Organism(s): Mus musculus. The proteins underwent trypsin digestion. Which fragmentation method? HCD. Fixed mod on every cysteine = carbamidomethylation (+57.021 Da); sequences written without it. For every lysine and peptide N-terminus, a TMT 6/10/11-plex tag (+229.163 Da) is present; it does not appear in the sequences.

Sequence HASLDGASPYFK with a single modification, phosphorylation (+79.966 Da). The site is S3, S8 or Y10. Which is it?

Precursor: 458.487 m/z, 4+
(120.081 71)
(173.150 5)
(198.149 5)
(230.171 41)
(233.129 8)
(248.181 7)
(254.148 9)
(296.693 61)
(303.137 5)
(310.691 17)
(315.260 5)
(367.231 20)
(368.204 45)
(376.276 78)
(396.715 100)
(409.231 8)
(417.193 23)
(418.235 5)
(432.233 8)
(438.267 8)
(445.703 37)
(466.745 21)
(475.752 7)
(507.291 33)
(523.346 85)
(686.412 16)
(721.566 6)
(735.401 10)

Position of the modification: S3. Written out: HAS(ph)LDGASPYFK. Agreement with b3 2+ at 303.137, b5 2+ at 417.193 and b6 2+ at 445.703 is found for S3 but not for S8. Placement on S3 fits b5 2+ at 417.193, b6 2+ at 445.703 and y3 at 686.412; placement on Y10 does not.

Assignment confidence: 99%
Annotation: 120.081 F immonium; 230.171 tag ion; 254.148 b3-H3PO4 2+; 303.137 b3 2+; 310.691 b4-H3PO4 2+; 367.231 b1; 368.204 b5-H3PO4 2+; 376.276 y1; 396.715 b6-H3PO4 2+; 417.193 b5 2+; 432.233 b7-H3PO4 2+; 438.267 b2; 445.703 b6 2+; 475.752 b8-H3PO4 2+; 507.291 b3-H3PO4; 523.346 y2; 686.412 y3; 735.401 b5-H3PO4